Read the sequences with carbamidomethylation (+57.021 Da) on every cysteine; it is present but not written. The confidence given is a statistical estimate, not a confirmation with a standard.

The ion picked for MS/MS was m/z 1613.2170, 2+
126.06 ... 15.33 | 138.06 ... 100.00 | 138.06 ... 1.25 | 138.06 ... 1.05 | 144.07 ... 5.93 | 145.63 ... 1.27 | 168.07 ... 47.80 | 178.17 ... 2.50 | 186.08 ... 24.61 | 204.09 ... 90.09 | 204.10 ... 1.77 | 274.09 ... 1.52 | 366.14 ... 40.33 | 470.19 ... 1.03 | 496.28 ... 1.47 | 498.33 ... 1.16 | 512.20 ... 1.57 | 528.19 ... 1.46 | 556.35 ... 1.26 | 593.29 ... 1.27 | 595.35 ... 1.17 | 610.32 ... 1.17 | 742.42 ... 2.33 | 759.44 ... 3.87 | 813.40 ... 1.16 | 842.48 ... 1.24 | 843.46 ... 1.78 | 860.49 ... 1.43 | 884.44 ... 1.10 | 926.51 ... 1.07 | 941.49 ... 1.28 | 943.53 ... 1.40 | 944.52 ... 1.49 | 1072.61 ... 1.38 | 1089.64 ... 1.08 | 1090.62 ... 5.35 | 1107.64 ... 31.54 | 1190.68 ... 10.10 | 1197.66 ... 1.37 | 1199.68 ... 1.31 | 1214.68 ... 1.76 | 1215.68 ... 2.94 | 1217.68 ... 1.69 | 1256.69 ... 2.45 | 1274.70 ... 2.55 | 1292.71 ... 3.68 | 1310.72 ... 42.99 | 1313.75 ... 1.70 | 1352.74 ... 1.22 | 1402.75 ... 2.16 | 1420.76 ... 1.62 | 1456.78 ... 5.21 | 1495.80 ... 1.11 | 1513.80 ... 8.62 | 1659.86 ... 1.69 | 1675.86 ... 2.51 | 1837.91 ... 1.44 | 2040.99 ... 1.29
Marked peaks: oxonium HexNAc fragment = 138.06, oxonium HexNAc fragment = 144.07, oxonium HexNAc-2H2O = 168.07, oxonium HexNAc-H2O = 186.08, oxonium HexNAc = 204.09, oxonium HexHexNAc = 366.14, y4 = 496.28, b5 = 498.33, oxonium HexHexNAcFuc = 512.20, oxonium Hex2HexNAc = 528.19, y5-NH3 = 593.29, b6-NH3 = 595.35, y5 = 610.32, b7-NH3 = 742.42, b7 = 759.44, b8-H2O = 842.48, b8-NH3 = 843.46, b8 = 860.49, b9-H2O = 943.53, b9-NH3 = 944.52, Y0 = 1107.64, Y1 = 1310.72, Y1+Fuc = 1456.78, Y2 = 1513.80, Y2+Fuc = 1659.86, Y3 = 1675.86, Y4 = 1837.91
Candidates, best first:
#1 VLTLANFTTK carrying about 2118 Da of N-glycan of unsettled composition (0.90)
Neutral mass: 3224.419 Da

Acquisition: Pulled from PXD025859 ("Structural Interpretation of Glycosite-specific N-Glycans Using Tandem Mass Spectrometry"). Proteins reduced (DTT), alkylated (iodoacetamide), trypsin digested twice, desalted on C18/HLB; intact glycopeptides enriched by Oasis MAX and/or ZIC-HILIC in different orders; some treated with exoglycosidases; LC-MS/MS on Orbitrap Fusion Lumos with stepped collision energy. Cleaved with trypsin. Instrument used: Orbitrap Fusion Lumos. Fragmentation used: HCD.